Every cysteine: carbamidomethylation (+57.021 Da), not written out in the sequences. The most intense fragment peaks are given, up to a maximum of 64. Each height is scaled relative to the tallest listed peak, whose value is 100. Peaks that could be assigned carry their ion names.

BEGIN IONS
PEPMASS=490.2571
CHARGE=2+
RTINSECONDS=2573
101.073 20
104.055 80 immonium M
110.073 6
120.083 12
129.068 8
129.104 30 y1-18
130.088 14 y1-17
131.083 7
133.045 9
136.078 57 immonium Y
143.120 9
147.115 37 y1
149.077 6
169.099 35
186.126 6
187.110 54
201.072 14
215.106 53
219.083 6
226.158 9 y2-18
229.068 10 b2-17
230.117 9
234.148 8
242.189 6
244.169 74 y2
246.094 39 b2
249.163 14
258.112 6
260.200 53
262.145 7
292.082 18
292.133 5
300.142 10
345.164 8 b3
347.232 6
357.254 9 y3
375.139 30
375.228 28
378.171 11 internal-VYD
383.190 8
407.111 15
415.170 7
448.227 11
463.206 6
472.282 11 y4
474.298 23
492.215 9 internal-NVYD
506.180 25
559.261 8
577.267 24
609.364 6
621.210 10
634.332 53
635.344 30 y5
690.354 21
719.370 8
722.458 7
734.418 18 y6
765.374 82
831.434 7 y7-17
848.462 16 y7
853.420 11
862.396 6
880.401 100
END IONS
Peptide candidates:
1. MNVYDIPK	confident, 99%
PTMs: none
Elemental formula: C44H70N10O13S
Mass error: +15.5 ppm
Intensity explained: 35%
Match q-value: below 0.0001
From protein: Ribonucleoside-diphosphate reductase (nrdE, A0AAW8RBX0)
Protein positions: 1-8
Species: Carnobacterium divergens
Observed mass: 978.500 Da
Order not fixed by the main ion series: none
Probably co-isolated: VDMCVDLK, 2+, precursor 490.24. Ions: 215.106 -> b2; 260.200 -> y2; 375.228 -> y3; 474.298 -> y4; 506.180 -> b4; 634.332 -> y5; 765.374 -> y6; 880.401 -> y7

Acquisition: Sample details: material: bacterial cells; medium: meat simulation medium; time: exponential growth phase. Cleavage enzyme: trypsin. Tandem mass spectra were obtained on Q Exactive HF-X by means of HCD fragmentation.